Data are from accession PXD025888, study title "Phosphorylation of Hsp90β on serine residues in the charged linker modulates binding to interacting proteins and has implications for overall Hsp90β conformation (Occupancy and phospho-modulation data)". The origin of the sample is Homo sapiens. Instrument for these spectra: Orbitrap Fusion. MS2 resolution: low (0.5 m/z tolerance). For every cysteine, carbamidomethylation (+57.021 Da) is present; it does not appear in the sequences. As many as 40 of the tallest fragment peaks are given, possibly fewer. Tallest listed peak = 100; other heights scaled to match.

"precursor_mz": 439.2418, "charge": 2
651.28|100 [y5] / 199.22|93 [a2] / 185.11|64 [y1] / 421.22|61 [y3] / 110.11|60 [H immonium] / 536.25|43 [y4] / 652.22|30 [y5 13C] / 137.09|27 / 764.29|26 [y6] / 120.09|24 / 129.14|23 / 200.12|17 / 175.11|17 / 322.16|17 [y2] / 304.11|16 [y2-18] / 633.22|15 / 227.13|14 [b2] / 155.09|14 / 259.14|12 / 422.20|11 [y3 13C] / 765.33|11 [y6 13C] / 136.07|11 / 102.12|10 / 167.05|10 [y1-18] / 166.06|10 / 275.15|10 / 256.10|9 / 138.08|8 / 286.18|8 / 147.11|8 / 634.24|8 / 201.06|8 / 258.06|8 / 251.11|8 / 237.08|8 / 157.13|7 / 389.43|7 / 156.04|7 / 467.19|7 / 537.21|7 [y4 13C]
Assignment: LIDDVHR[Label:13C(6)15N(4)]
Probability: 99%
Modified residues: a heavy SILAC label on R7
Formula: C31[13C]6H62N8[15N]4O12
Monoisotopic mass: 876.4693 Da
Mass error: -0.3 ppm
Intensity explained: 66%
Backbone bonds with an ion: 6 of 6
From protein: Signal recognition particle receptor subunit alpha (SRPRA, P08240)
Taxon: Homo sapiens
Order taken from the database: none